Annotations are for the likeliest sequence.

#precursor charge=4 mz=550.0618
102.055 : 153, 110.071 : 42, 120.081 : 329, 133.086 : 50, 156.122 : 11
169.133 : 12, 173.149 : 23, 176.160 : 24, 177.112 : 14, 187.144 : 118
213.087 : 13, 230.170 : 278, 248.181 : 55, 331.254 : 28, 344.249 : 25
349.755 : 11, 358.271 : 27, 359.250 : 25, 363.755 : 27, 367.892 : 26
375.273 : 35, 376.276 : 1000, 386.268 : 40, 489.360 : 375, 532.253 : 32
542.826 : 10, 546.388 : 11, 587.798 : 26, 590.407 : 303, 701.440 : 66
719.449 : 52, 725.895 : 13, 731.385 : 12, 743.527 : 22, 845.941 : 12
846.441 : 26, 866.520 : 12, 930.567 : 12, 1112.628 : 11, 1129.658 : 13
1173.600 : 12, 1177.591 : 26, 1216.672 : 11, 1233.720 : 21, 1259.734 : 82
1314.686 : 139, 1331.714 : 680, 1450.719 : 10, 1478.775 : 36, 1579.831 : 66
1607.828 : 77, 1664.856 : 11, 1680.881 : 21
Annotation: 376.276 is y1; 489.360 is y2; 590.407 is y3; 719.449 is y4; 866.520 is y5; 386.268 is b1; 743.527 is b2; 1129.658 is b5; 1216.672 is b6; 1331.714 is b7; 1478.775 is b8; 1607.828 is b9; 359.250 is y1-NH3; 701.440 is y4-H2O; 363.755 is b2-NH3++; 1112.628 is b5-NH3; 1314.686 is b7-NH3; 731.385 is b8-NH3++; 845.941 is b10-H2O++; 358.271 is a1; 1579.831 is a9; 102.055 is imm. E; 120.081 is imm. F; 230.170 is intact tag
Putative IDs:
- (+229.16)-RK(+229.16)PC(+57.02)ESDFETIK(+229.16)	99%
Elemental formula: C88[13C]12H164N21[15N]3O28S | Calculated mass: 2196.2181 Da | Mass error: -0.0 ppm | Intensity explained: 82% | Bonds covered: 9 of 11 | Neutral mass: 2196.218 Da | Order taken from the database: P3-E5

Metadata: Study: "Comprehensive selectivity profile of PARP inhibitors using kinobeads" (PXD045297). Sample source (organism): Homo sapiens. Sample conditions: material: lysate mix of HEK293, K-562, HepG2 cells and placenta; method: kinobeads pull-down, TMT labelled. Peptides were generated by digestion with trypsin.